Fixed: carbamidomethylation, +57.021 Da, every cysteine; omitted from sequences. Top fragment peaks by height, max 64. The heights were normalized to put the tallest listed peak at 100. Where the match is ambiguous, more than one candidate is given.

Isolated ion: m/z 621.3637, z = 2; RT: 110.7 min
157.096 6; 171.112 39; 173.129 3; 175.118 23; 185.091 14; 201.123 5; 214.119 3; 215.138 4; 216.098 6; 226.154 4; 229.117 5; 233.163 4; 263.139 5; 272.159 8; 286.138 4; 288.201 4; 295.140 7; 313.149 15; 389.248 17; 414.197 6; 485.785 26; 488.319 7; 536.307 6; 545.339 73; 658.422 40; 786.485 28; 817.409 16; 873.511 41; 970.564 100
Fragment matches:
y1: 175.118
y2: 288.201
y3: 389.248
y4: 488.319
y5: 545.339
y6: 658.422
y7: 786.485
y8: 873.511
y9: 970.564
y9++: 485.785
y10++: 536.307
b2: 171.112
b3: 272.159
internal GV: 157.096
internal VT-CO: 173.129
internal PS: 185.091
internal VT: 201.123
internal LT: 215.138
internal SQ: 216.098
internal TPS: 286.138
internal PSQ-H2O: 295.140
internal PSQ: 313.149
internal TPSQ: 414.197
Leading candidate: GLTPSQIGVTLR
Certainty: very strong, 99%
Monoisotopic mass: 1240.7139 Da
Cleavages seen: 10 of 11
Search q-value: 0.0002
Order not shown by the fragments: G1-L2

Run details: Shipboard incubation experiments with natural coastal Antarctic phytoplankton communities tested whether zinc, iron and vitamin B12 limit growth. Seawater was amended with iron, zinc, B12, combinations, or the iron chelator desferrioxamine B, and the biomass was analysed by metaproteomics to detect zinc and iron stress proteins. Recorded for this sample: organism: marine phytoplankton community (marine metagenome); material: seawater particulate biomass on GFF filter; setting: coastal Antarctic surface ocean, shipboard incubation. Enzyme used for proteolysis: trypsin. What were the spectra measured on? Orbitrap Fusion.